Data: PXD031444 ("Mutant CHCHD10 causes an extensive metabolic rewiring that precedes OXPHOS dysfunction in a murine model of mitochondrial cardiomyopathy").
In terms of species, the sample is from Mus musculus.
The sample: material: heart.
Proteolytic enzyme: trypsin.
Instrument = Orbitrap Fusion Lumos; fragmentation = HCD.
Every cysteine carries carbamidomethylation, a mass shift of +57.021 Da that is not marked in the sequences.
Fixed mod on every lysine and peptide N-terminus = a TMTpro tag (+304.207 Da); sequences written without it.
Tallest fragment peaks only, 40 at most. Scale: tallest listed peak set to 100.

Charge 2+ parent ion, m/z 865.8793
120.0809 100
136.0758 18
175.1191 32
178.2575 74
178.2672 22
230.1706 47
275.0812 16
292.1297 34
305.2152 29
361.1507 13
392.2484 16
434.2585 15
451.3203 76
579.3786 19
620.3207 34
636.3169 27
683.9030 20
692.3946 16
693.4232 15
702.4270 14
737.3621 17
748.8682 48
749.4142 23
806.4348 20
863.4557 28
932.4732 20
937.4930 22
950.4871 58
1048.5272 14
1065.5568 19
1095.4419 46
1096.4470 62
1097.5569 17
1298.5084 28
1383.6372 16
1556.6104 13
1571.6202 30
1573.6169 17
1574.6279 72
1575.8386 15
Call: ESDTYFCMSMR
ID confidence: 0.90
Elemental formula: C66[13C]7H112N16[15N]2O24S3
Theoretical neutral mass: 1729.7435 Da
Precursor error: +0.3 ppm
Matched intensity: 28%
Bonds covered: 4 of 10
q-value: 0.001
Protein match: Peptidyl-glycine alpha-amidating monooxygenase (Pam, P97467)
Protein positions: 74-84
Stretches of unproven order: S2-D3, Y5-M10
Peaks accounted for:
* 120.0809 = imm(F)
* 1096.4470 = y8 isotope
* 1095.4419 = y8
* 175.1191 = y1
* 305.2152 = whole tag
* 636.3169 = b3
* 136.0758 = imm(Y)
* 737.3621 = b4
* 434.2585 = b1